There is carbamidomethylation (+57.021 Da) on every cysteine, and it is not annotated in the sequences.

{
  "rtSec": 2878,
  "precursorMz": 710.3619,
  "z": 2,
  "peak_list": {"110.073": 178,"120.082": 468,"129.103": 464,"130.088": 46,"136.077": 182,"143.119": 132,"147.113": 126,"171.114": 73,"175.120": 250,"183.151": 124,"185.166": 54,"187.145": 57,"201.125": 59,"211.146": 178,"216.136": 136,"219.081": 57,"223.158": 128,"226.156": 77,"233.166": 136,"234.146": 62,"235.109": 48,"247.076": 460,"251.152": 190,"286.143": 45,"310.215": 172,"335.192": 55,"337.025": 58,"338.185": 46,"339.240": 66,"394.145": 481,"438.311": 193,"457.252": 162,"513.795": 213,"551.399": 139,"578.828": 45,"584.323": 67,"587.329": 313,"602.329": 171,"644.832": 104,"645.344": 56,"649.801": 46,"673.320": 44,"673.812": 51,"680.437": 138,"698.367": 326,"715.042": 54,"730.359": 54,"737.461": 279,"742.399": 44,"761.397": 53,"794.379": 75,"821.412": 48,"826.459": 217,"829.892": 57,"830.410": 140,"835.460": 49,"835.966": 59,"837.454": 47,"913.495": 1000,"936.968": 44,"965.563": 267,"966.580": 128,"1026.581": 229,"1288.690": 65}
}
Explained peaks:
ion	m/z
y1 +R	175.12
y2 +Y	338.19
y4 +FV	584.32
y5 +N	698.37
y6 +K	826.46
y7 +S	913.50
y7 2+	457.25
y8 +I	1026.58
y8 2+	513.80
y9 2+ +F	587.33
b2 +MD	247.08
b3 +F	394.15
a2	219.08
internal IS	201.13
internal SK	216.14
imm. F	120.08
imm. Y	136.08
Shortlist:
#1 MDFISKNFVYR [99%]
PTMs: none
Elemental formula: C66H98N16O17S
Monoisotopic mass: 1418.7017 Da
Matched intensity: 49%
Taxon: Homo sapiens
Observed mass: 1418.709 Da
Order not fixed by the main ion series: M1-D2, F8-V9

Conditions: Source species: Homo sapiens. Method used for fragmentation: HCD.